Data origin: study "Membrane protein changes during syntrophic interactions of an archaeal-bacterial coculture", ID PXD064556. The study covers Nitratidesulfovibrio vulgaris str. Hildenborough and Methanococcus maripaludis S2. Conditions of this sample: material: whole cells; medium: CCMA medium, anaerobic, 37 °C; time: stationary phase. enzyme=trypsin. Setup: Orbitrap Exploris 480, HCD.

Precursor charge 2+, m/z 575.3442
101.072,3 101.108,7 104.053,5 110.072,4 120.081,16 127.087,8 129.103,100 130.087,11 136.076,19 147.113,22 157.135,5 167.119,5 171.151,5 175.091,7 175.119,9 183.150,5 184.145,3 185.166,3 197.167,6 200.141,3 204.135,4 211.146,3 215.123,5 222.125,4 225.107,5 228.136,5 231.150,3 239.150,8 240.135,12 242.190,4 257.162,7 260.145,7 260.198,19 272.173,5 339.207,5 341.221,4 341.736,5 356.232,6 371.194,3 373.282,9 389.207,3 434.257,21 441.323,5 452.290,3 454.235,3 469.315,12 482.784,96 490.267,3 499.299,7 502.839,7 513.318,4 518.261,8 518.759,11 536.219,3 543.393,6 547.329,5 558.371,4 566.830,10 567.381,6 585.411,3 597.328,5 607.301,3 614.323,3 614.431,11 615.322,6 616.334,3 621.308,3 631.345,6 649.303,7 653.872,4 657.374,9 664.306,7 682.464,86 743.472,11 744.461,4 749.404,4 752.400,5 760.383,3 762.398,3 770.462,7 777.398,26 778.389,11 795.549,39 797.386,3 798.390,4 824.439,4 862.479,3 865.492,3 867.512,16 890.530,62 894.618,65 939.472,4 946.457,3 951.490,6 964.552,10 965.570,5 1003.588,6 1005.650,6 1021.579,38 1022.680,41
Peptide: KMFEAGIILK
Certainty: 0.99
Chemical formula: C54H92N12O13S | Theoretical neutral mass: 1148.6628 Da | Precursor error: +9.6 ppm | From protein: Aminotransferase (DVU_0841, Q72DT8) | Location: 20-29 | Organism: Nitratidesulfovibrio vulgaris | Neutral mass: 1148.674 Da | Order not fixed by the main ion series: none
Peak identities: 147.113 y1 | 260.198 y2 | 373.282 y3 | 543.393 y5 | 614.431 y6 | 743.472 y7 | 890.530 y8 | 1021.579 y9 | 260.145 b2 | 607.301 b5 | 664.306 b6 | 777.398 b7 | 389.207 b7^2+ | 129.103 y1-18 | 130.087 y1-17 | 760.383 b7-17 | 101.108 a1 | 749.404 a7 | 566.830 parent-17^2+ | 371.194 internal EAGI | 104.053 imm(M) | 120.081 imm(F)
Probably mixed in: KQVLPAIIIR (2+), giving 175.119 y1 | 257.162 b2 | 356.232 b3 | 469.315 b4 | 585.411 y5 | 682.464 y6 | 795.549 y7 | 894.618 y8 | 1022.680 y9